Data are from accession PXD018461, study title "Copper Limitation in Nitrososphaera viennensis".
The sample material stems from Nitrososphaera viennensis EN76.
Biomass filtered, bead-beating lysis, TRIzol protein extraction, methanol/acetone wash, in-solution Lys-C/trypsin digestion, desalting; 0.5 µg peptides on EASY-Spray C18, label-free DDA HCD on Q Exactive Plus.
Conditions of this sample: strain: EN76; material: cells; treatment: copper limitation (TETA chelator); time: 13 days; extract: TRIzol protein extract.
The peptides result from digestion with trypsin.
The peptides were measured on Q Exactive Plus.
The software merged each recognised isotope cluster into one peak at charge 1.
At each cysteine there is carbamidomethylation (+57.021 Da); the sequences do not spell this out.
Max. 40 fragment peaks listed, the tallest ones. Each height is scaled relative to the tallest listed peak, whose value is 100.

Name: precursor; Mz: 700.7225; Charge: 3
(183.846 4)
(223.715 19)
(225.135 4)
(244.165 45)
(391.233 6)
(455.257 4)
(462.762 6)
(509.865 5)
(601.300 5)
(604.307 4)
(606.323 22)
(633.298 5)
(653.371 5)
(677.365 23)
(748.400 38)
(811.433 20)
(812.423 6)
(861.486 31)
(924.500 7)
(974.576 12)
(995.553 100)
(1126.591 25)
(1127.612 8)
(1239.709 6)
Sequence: GASDAKAPLIAMLLAASQFPK
Chance of being right: 99%
Modified residues: none
Molecular formula: C95H158N24O27S
Calculated monoisotopic mass: 2099.1449 Da
Error: +0.4 ppm
Intensity explained: 83%
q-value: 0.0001
From protein: Putative [LysW]-lysine/[LysW]-ornithine hydrolase (lysK, A0A060HLK9)
Order not fixed by the main ion series: G1-A7, P8-L9, S17-Q18, P20-K21
Fragment assignments: y2 (244.165), y3 (391.233), b10 2+ (462.762), b7 (601.300), y5 (606.323), y6 (677.365), y7 (748.400), b9 (811.433), y8 (861.486), b10 (924.500), y9 (974.576), b11 (995.553), b12 (1126.591)